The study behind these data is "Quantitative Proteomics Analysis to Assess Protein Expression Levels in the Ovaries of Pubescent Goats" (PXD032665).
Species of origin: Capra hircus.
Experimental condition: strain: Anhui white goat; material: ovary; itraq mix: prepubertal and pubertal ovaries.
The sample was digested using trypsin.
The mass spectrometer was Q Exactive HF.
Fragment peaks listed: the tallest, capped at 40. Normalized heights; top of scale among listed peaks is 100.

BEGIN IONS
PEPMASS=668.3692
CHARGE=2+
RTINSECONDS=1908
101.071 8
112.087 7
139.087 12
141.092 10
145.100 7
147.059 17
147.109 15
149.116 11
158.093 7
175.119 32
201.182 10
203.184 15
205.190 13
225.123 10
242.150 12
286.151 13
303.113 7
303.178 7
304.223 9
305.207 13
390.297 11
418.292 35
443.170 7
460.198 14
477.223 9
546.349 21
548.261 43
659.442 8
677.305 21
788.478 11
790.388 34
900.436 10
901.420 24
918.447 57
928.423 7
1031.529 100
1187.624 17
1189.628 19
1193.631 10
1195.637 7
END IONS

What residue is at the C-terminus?
Arginine, i.e. R.

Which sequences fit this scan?
[iTRAQ8plex]-IQLEAC[Propionamide]QR
Posterior probability: 90%

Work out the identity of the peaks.
- 101.071: immonium Q
- 112.087: immonium R-17
- 158.093: y1-17
- 175.119: y1
- 242.150: internal QL
- 286.151: y2-17
- 303.113: internal C[Propionamide]Q
- 303.178: y2
- 390.297: a1
- 418.292: b1
- 460.198: y3-17
- 477.223: y3
- 546.349: b2
- 548.261: y4
- 659.442: b3
- 677.305: y5
- 788.478: b4
- 790.388: y6
- 900.436: y7-18
- 901.420: y7-17
- 918.447: y7

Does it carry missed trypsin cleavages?
There are none.

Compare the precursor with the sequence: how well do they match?
The error is -3.3 ppm relative to the theoretical m/z of 668.3714.

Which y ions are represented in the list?
y1, y2, y3, y4, y5, y6 and y7.

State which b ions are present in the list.
b1, b2, b3 and b4.